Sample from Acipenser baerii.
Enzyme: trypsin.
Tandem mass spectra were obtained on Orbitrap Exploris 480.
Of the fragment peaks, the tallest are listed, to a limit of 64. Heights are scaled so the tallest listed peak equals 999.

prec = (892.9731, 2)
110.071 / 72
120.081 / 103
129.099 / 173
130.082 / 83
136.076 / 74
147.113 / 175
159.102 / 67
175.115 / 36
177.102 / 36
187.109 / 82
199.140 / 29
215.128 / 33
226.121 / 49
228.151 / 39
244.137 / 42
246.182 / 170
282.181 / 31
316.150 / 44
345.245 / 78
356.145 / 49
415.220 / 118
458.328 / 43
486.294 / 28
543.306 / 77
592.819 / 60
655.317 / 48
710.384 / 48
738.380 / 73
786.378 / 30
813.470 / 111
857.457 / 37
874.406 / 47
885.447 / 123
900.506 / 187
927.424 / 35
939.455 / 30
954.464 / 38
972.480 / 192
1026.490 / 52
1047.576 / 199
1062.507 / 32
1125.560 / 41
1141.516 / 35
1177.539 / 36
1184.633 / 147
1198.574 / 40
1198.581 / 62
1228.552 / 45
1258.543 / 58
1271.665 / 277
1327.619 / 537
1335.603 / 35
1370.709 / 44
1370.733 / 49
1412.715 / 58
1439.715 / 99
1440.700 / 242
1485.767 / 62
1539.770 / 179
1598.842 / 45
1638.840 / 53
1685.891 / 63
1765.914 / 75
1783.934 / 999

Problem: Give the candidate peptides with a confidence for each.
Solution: VSLDVSHFSPEEIVVK
Conf.: 0.99

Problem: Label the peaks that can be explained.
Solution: 1327.62 b12, 1271.67 y11, 1440.70 b13, 1047.58 y9, 972.48 b9, 900.51 y8, 1539.77 b14, 147.11 y1, 246.18 y2, 1184.63 y10, 885.45 b8, 415.22 b4, 813.47 y7, 120.08 immonium F, 187.11 b2, 738.38 b7, 110.07 immonium H, 1685.89 y15, 1485.77 y13, 592.82 y10(2+), 1412.72 a13, 1638.84 b15, 1370.73 y12, 356.15 int(PEE), 710.38 a7, 1598.84 y14, 316.15 int(SLD), 1198.57 b11, 954.46 b9-18, 857.46 a8, 282.18 b3-18